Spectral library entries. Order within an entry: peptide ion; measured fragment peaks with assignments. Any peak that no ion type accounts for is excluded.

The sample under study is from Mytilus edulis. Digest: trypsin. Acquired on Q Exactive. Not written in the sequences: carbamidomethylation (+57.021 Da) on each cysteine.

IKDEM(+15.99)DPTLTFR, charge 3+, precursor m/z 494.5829
831.43|8% y7-H2O+,
748.32|37% b6+,
734.42|60% y6+,
716.41|57% y6-H2O+,
684.32|15% b6-CH4SO+,
637.37|56% y5+,
633.29|8% b5+,
569.29|11% b5-CH4SO+,
536.32|100% y4+,
519.30|7% y4-NH3+,
518.31|10% y4-H2O+,
507.14|10% internal DEM(+15.99)D,
423.23|71% y3+,
392.11|10% internal DEM(+15.99),
374.10|9% internal DEM(+15.99)-H2O,
367.71|10% y6++,
357.21|11% b3+,
322.19|25% y2+,
305.16|16% y2-NH3+,
263.07|8% internal M(+15.99)D,
249.12|9% internal TF,
242.19|7% b2+,
221.13|18% internal TF-CO,
215.14|7% internal TL,
199.11|7% internal PT,
197.13|11% internal TL-H2O,
187.14|11% internal TL-CO,
175.12|44% y1+,
171.11|17% internal PT-CO,
158.09|11% y1-NH3+,
120.08|86% immonium F
Conf.: near certain

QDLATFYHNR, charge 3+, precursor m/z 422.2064
908.43|8% y7+,
837.40|20% y6+,
736.35|44% y5+,
589.28|93% y4+,
572.26|9% y4-NH3+,
454.72|10% y7++,
445.71|8% y7-H2O++,
426.22|75% y3+,
419.20|19% y6++,
410.20|22% b4-H2O+,
409.19|11% y3-NH3+,
368.68|21% y5++,
340.15|8% b3-NH3+,
339.17|14% b3-H2O+,
301.13|10% internal YH,
295.14|21% y4++,
289.16|28% y2+,
272.13|11% y2-NH3+,
249.12|9% internal TF,
244.09|5% b2+,
229.12|9% internal DL,
227.07|10% b2-NH3+,
226.08|20% b2-H2O+,
221.13|34% internal TF-CO,
216.10|6% a2+,
213.61|25% y3++,
201.12|23% internal DL-CO,
185.13|7% internal LA,
175.12|32% y1+,
173.09|8% internal AT,
157.13|10% internal LA-CO,
155.08|7% internal AT-H2O,
145.10|11% internal AT-CO,
136.08|81% immonium Y,
120.08|100% immonium F,
110.07|40% immonium H,
101.07|13% a1+,
88.04|5% immonium D
Conf.: near certain

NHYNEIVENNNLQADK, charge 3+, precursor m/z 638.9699
1144.55|9% y10+,
1127.53|3% y10-NH3+,
1045.48|15% y9+,
1028.46|13% y9-NH3+,
1027.47|7% y9-H2O+,
916.44|18% y8+,
899.42|6% y8-NH3+,
870.41|14% b7+,
853.38|5% b7-NH3+,
802.40|10% y7+,
771.34|47% b6+,
754.31|7% b6-NH3+,
743.34|10% a6+,
688.36|7% y6+,
658.26|100% b5+,
641.23|18% b5-NH3+,
630.26|8% a5+,
574.32|14% y5+,
544.21|3% internal HYNE,
529.21|17% b4+,
512.19|7% b4-NH3+,
461.23|14% y4+,
444.21|13% y4-NH3+,
443.22|7% y4-H2O+,
415.17|25% b3+,
407.16|3% internal YNE,
398.15|3% b3-NH3+,
333.18|19% y3+,
321.12|3% b5-NH3++,
262.14|8% y2+,
252.11|38% b2+,
235.08|17% b2-NH3+,
229.12|4% internal VE,
229.09|7% internal NN,
147.11|13% y1+
Conf.: near certain